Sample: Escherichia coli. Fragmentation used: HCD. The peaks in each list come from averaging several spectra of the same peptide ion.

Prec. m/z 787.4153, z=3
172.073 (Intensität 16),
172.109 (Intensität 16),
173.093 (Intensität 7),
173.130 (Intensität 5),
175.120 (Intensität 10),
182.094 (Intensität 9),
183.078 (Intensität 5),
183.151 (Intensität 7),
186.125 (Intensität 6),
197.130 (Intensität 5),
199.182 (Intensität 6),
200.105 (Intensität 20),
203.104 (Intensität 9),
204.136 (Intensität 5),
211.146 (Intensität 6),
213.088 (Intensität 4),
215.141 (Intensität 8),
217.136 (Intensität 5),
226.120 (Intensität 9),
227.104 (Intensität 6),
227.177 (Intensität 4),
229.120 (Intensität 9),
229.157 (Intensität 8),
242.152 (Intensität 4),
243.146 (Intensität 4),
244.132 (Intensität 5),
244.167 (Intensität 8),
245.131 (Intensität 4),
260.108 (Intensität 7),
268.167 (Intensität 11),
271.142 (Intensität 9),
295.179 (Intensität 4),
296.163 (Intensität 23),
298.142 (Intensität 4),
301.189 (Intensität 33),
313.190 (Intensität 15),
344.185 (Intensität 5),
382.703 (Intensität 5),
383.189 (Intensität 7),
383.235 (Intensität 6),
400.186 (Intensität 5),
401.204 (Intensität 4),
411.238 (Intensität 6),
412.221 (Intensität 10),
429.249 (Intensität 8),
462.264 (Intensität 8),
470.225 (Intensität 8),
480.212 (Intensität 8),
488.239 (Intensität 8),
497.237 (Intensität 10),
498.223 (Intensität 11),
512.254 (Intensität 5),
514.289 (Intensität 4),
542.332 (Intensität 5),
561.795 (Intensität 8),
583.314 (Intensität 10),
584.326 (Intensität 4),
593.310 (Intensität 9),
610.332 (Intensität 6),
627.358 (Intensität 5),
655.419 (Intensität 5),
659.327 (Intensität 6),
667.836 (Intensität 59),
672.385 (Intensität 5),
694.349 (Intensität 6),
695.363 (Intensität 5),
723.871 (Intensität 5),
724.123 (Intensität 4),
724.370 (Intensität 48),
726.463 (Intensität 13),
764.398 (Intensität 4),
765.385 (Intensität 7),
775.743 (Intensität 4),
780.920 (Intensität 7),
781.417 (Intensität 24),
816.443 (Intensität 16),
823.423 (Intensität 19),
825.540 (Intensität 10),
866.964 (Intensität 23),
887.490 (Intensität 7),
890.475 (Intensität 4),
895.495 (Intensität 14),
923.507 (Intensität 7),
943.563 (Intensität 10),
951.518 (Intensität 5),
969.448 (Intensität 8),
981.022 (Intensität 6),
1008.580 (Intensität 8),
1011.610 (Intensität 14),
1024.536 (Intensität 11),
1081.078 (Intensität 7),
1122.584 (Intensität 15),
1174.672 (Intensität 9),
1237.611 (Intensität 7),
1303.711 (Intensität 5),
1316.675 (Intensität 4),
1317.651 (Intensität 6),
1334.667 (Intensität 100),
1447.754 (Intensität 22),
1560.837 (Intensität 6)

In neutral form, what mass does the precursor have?
Using (m/z − 1.00728) × 3, the mass is 2359.224 Da.

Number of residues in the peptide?
Length: 22 residues.

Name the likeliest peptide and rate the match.
QALSDITAILPDGNKVMMSSLR (almost certain)

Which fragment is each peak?
172.073 -> int(GN), 172.109 -> a2, 173.093 -> int(TA), 175.120 -> y1, 182.094 -> b2-H2O, 183.078 -> b2-NH3, 183.151 -> int(LP-CO), 197.130 -> int(IT-H2O), 199.182 -> int(IL-CO), 200.105 -> b2, 211.146 -> int(LP), 213.088 -> int(PD), 215.141 -> int(IT), 227.177 -> int(IL), 229.120 -> int(DI), 243.146 -> int(NK), 295.179 -> b3-H2O, 296.163 -> b3-NH3, 313.190 -> b3, 383.189 -> int(LPDG), 401.204 -> int(DITA), 497.237 -> b5-H2O, 498.223 -> b5-NH3, 512.254 -> int(PDGNK), 561.795 -> y10++, 593.310 -> y5, 659.327 -> y12-NH3++, 667.836 -> y12++, 780.920 -> y14++, 781.417 -> p-H2O+++, 816.443 -> y15++, 823.423 -> y7, 866.964 -> y16++, 895.495 -> b9-H2O, 923.507 -> y17++, 951.518 -> y8, 981.022 -> y18++, 1008.580 -> b10-H2O, 1024.536 -> y19++, 1081.078 -> y20++, 1122.584 -> y10, 1237.611 -> y11, 1334.667 -> y12, 1447.754 -> y13, 1560.837 -> y14

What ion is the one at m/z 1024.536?
What appears at m/z 1024.536 is y19++, namely the last 19 residues (SDITAILPDGNKVMMSSLR), charge 2+.

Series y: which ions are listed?
y1, y5, y7, y8, y10, y11, y12, y13, y14, y15, y16, y17, y18, y19 and y20.

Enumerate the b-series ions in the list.
b2 and b3.

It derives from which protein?
Maltose/maltodextrin transport system permease protein MalF (malF, P02916), residues 181 to 202.